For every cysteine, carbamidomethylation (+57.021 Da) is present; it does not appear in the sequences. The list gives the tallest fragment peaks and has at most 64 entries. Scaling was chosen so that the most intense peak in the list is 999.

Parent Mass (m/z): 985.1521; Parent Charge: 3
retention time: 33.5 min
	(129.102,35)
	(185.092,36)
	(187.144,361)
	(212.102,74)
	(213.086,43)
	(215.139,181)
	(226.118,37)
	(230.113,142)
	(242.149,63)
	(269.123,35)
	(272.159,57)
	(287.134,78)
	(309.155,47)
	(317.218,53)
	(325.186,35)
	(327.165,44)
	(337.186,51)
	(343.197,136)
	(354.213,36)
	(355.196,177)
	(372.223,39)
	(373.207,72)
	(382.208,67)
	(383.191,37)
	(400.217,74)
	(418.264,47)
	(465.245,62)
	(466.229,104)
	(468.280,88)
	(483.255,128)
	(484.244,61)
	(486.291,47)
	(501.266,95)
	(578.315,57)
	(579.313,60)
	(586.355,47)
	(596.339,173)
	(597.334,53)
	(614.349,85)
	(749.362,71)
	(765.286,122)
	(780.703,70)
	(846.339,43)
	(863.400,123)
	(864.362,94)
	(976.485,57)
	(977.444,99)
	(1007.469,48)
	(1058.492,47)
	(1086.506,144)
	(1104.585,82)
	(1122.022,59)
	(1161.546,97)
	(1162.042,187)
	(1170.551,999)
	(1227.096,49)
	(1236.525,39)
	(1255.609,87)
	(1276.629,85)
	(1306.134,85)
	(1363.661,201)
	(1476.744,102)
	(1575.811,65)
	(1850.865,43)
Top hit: TLQTGLPAGTYCDVISGDKINGNCTGIK
Probability correct: 99%
Modifications: only the fixed ones
Formula: C124H205N35O44S2
Calculated monoisotopic mass: 2952.4321 Da
Share of listed intensity explained: 74%
Bond coverage: 19 of 27
Residues the ladder does not order: T1-L2, G9-T10, C12-D13, G17-D18, G22-C24, G26-K28
Fragment assignments: {"y3 +GIK": 317.22, "y4 +T": 418.26, "y7 +GNC": 749.36, "y8 +N": 863.40, "y9 +I": 976.49, "y10 +K": 1104.59, "y12 +GD": 1276.63, "y13 +S": 1363.66, "y14 +I": 1476.74, "y15 +V": 1575.81, "y17 +CD": 1850.87, "y18(2+) +Y": 1007.47, "y20(2+) +GT": 1086.51, "y21(2+) +A": 1122.02, "y22(2+) +P": 1170.55, "y23(2+) +L": 1227.10, "y24(2+) +G": 1255.61, "y25(2+) +T": 1306.13, "b2 +TL": 215.14, "b3 +Q": 343.20, "b5 +TG": 501.27, "b6 +L": 614.35, "y1-18": 129.10, "y22-18(2+)": 1161.55, "y22-17(2+)": 1162.04, "b3-18": 325.19, "b5-18": 483.26, "b5-17": 484.24, "b6-18": 596.34, "a2": 187.14, "a6": 586.36, "QT-18 internal": 212.10, "PAG internal": 226.12, "QT internal": 230.11, "LQ internal": 242.15, "QTG-18 internal": 269.12, "TGL internal": 272.16, "QTG internal": 287.13, "PAGT internal": 327.17, "LQTG internal": 400.22}

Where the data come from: The material is from Homo sapiens. Experimental condition: material: urine; clinical group: healthy; extract: protein fraction (ultrafiltration retentate, digested); fraction: fraction 6; method: LC-MS/MS, Q Exactive. For these spectra the fragmentation method was HCD.